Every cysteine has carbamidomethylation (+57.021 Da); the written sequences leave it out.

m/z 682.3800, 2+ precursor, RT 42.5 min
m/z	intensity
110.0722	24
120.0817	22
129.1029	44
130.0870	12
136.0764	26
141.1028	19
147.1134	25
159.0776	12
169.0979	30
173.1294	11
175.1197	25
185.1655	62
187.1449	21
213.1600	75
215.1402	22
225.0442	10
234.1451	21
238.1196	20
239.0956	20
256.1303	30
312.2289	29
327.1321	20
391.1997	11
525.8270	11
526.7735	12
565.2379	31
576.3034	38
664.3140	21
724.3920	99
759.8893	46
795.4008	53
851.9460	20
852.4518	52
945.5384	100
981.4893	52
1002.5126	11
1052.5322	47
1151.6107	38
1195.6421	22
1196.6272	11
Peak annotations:
175.12 → y1 +R
724.39 → y6
852.45 → y7 +Q
981.49 → y8 +E
1052.53 → y9 +A
526.77 → y9++
1151.61 → y10 +V
576.30 → y10++
213.16 → b2 +LV
312.23 → b3 +V
185.17 → a2
110.07 → H immonium
Peptide: LVVAEQPLHAMR - confident
Modifications: none | Chemical formula: C60H102N18O16S | Calculated mass: 1362.7442 Da | Precursor mass error: +0.9 ppm | Bonds covered: 6 of 11 | From protein: E3 ubiquitin-protein ligase UBR5 (UBR5, O95071) | Location: 2644-2655 | Measured neutral mass: 1362.745 Da

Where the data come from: Species of origin: Homo sapiens. Ions fragmented via HCD.